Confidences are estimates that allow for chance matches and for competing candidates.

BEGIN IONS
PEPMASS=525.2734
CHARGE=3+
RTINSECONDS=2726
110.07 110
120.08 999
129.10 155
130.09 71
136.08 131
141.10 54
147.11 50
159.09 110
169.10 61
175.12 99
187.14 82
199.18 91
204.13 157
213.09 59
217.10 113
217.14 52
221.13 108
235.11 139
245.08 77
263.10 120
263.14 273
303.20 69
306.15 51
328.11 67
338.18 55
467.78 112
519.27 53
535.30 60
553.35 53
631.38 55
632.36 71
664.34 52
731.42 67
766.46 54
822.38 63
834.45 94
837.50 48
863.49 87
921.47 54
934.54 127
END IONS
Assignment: FDETFPANVHLVGK, firm, 99%
Elemental formula: C73H108N18O21
Precursor error: +3.0 ppm
Share of listed intensity explained: 59%
Bond coverage: 8 of 13
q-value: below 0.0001
Protein: Methionine--tRNA ligase (metG, A0ABY6I8N3)
Location: 260-273
Protein's organism: Streptomyces peucetius
Precursor neutral mass: 1572.798 Da
Identified fragments: Imm-H (110.07) | Imm-F (120.08) | y1-H2O (129.10) | y1-NH3 (130.09) | int. PA-CO (141.10) | y1 (147.11) | int. PA (169.10) | y2 (204.13) | a2 (235.11) | int. DE (245.08) | b2 (263.10) | y3 (303.20) | y9^2 (467.78) | prec-H2O^3 (519.27) | y5 (553.35) | int. PANVHL (632.36) | y7 (766.46) | y8 (837.50) | y9 (934.54)

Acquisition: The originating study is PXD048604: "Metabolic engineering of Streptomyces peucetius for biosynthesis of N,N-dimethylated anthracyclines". Sample organism: Streptomyces peucetius subsp. caesius. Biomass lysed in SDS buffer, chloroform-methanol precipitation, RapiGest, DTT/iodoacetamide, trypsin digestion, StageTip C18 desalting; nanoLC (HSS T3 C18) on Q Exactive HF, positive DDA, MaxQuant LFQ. Cleavage enzyme: trypsin. Which instrument and fragmentation? Q Exactive HF and HCD.